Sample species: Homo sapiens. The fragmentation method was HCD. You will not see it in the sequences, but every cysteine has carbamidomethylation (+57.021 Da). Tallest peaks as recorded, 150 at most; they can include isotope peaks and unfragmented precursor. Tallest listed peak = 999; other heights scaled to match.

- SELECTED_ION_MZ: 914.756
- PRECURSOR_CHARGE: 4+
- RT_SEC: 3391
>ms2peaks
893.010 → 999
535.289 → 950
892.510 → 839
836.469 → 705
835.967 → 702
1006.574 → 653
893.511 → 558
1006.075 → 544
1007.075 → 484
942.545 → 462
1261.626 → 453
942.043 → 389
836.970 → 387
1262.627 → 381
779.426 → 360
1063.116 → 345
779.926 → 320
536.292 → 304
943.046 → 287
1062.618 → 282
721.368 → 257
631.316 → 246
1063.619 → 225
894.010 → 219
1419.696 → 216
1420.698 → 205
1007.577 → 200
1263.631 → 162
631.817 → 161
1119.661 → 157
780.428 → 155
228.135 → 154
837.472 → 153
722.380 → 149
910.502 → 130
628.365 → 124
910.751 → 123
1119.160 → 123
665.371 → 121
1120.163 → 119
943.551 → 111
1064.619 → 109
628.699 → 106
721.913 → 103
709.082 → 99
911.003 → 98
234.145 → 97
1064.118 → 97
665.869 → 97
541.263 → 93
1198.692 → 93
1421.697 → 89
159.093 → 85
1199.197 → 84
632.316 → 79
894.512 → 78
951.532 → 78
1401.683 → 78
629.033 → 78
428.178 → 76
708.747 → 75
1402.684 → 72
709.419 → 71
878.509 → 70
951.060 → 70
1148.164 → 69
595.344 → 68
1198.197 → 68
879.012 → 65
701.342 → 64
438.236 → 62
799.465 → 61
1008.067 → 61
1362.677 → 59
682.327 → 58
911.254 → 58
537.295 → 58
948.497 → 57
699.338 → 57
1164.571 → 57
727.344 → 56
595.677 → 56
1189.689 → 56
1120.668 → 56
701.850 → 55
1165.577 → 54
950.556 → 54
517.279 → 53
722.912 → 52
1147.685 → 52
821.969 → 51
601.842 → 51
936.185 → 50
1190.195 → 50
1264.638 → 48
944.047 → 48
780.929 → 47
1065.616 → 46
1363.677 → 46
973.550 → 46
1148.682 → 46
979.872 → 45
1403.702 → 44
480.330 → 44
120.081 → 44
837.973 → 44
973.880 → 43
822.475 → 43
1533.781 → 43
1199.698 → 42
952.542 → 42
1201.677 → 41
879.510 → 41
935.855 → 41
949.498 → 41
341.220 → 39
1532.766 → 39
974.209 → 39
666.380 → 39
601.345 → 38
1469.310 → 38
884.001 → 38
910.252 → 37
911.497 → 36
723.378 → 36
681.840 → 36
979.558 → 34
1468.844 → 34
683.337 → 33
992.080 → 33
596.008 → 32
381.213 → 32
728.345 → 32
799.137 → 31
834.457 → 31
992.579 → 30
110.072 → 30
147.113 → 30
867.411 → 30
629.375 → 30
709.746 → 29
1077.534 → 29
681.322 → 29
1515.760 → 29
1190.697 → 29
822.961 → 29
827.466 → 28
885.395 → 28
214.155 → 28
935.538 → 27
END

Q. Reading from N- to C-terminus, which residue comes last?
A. K, that is, lysine.

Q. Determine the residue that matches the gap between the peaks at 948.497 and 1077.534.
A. Measured gap 129.037 versus residue mass 129.043: a match to glutamate (E).

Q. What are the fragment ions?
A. 147.113 (y1) | 234.145 (y2) | 381.213 (y3) | 438.236 (y4) | 535.289 (y5) | 721.368 (y6) | 834.457 (y7) | 948.497 (y8) | 1077.534 (y9) | 1164.571 (y10) | 1261.626 (y11) | 631.316 (y11²⁺) | 1362.677 (y12) | 681.840 (y12²⁺) | 1419.696 (y13) | 1532.766 (y14) | 480.330 (b4) | 951.532 (b9) | 1201.677 (b11) | 601.345 (b11²⁺) | 665.371 (b12²⁺) | 721.913 (b13²⁺) | 779.426 (b14²⁺) | 835.967 (b15²⁺) | 892.510 (b16²⁺) | 595.344 (b16³⁺) | 942.043 (b17²⁺) | 628.365 (b17³⁺) | 1006.075 (b18²⁺) | 1062.618 (b19²⁺) | 708.747 (b19³⁺) | 1119.160 (b20²⁺) | 1198.197 (b22²⁺) | 799.137 (b22³⁺) | 517.279 (y5-H2O) | 1401.683 (y13-H2O) | 701.342 (y13-H2O²⁺) | 1515.760 (y14-NH3) | 884.001 (b16-NH3²⁺) | 1189.689 (b22-NH3²⁺) | 910.252 (precursor-H2O⁴⁺) | 910.502 (precursor-NH3⁴⁺) | 228.135 (internal-VQ) | 341.220 (internal-IVQ) | 428.178 (internal-PSEN) | 541.263 (internal-PSENI) | 727.344 (internal-PSENIW) | 110.072 (imm. H) | 120.081 (imm. F) | 159.093 (imm. W) | 536.292 (y5 isotope) | 537.295 (y5 2nd isotope) | 595.677 (b16³⁺ isotope) | 596.008 (b16³⁺ 2nd isotope) | 601.842 (b11²⁺ isotope) | 628.699 (b17³⁺ isotope) | 629.033 (b17³⁺ 2nd isotope) | 631.817 (y11²⁺ isotope) | 632.316 (y11²⁺ 2nd isotope) | 665.869 (b12²⁺ isotope) | 701.850 (y13-H2O²⁺ isotope) | 709.082 (b19³⁺ isotope) | 709.419 (b19³⁺ 2nd isotope) | 728.345 (internal-PSENIW isotope) | 779.926 (b14²⁺ isotope) | 780.428 (b14²⁺ 2nd isotope) | 780.929 (b14²⁺ 3rd isotope) | 799.465 (b22³⁺ isotope) | 836.469 (b15²⁺ isotope) | 836.970 (b15²⁺ 2nd isotope) | 837.472 (b15²⁺ 3rd isotope) | 893.010 (b16²⁺ isotope) | 893.511 (b16²⁺ 2nd isotope) | 894.010 (b16²⁺ 3rd isotope) | 910.751 (precursor-NH3⁴⁺ isotope) | 911.003 (precursor-NH3⁴⁺ 2nd isotope) | 911.254 (precursor-NH3⁴⁺ 3rd isotope) | 942.545 (b17²⁺ isotope) | 943.046 (b17²⁺ 2nd isotope) | 943.551 (b17²⁺ 3rd isotope) | 949.498 (y8 isotope) | 952.542 (b9 isotope) | 1006.574 (b18²⁺ isotope) | 1007.075 (b18²⁺ 2nd isotope) | 1007.577 (b18²⁺ 3rd isotope) | 1063.116 (b19²⁺ isotope) | 1063.619 (b19²⁺ 2nd isotope) | 1064.118 (b19²⁺ 3rd isotope) | 1119.661 (b20²⁺ isotope) | 1120.163 (b20²⁺ 2nd isotope) | 1120.668 (b20²⁺ 3rd isotope) | 1165.577 (y10 isotope) | 1190.195 (b22-NH3²⁺ isotope) | 1190.697 (b22-NH3²⁺ 2nd isotope) | 1198.692 (b22²⁺ isotope) | 1199.197 (b22²⁺ 2nd isotope) | 1199.698 (b22²⁺ 3rd isotope) | 1262.627 (y11 isotope) | 1263.631 (y11 2nd isotope) | 1264.638 (y11 3rd isotope) | 1363.677 (y12 isotope) | 1402.684 (y13-H2O isotope) | 1420.698 (y13 isotope) | 1421.697 (y13 2nd isotope) | 1533.781 (y14 isotope)

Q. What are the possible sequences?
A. RPLLPGTSEIHQIDLIVQLLGTPSENIWPGFSK, very strong

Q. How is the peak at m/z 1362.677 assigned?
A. The signal at m/z 1362.677 corresponds to y12, namely the last 12 residues (TPSENIWPGFSK), charge 1+.

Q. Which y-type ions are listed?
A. y1, y2, y3, y4, y5, y6, y7, y8, y9, y10, y11, y12, y13 and y14.

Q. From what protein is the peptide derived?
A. Cyclin-dependent kinase 10 (CDK10, Q15131), residues 236 to 268.